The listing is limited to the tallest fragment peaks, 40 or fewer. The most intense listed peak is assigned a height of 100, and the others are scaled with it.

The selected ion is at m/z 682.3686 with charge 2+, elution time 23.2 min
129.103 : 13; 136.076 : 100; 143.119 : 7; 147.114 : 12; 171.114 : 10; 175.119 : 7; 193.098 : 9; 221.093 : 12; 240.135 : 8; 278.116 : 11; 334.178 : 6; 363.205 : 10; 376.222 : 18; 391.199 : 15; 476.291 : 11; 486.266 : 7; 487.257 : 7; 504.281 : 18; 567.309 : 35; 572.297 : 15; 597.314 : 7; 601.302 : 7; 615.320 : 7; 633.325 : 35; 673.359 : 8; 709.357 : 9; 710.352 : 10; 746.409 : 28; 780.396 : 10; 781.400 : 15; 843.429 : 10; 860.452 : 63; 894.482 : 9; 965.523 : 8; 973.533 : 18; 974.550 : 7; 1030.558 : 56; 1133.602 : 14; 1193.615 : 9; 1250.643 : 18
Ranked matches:
  LGYGLNLEQTQK (confidence 99%)
Modifications: none; Monoisotopic mass: 1362.7143 Da; Error: +6.1 ppm; From protein: DNA-directed RNA polymerase (DEACI_0314, A0A8S0XUS4); Species: Acididesulfobacillus acetoxydans; Observed mass: 1362.723 Da; Residues whose order the peaks leave open: T10-Q11
Peaks accounted for: 136.076 = immonium Y | 860.452 = b8 | 1030.558 = y9 | 633.325 = y5 | 746.409 = y6 | 504.281 = b5 | 973.533 = y8 | 1250.643 = y11 | 376.222 = y3 | 391.199 = b4 | 129.103 = y1-18 | 147.114 = y1 | 221.093 = internal GY | 278.116 = internal GYG | 476.291 = a5 | 171.114 = b2 | 843.429 = b8-17 | 363.205 = a4 | 1193.615 = y10 | 193.098 = internal GY-28 | 673.359 = precursor-18^2 | 487.257 = y4-17 | 143.119 = a2 | 601.302 = b6-17 | 597.314 = y10^2 | 486.266 = y4-18 | 615.320 = y5-18 | 334.178 = b3

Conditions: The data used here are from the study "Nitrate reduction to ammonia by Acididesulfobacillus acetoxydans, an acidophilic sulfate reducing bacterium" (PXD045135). Material from Acididesulfobacillus acetoxydans was analysed. Conditions of this sample: strain: DSM 29876; material: cells; medium: anoxic basal medium with glycerol and yeast extract; time: mid-exponential phase; treatment: nitrate as electron acceptor (20 mM nitrate). Proteolytic enzyme: trypsin. Fragmentation was carried out by HCD, with Orbitrap Exploris 480 as the instrument.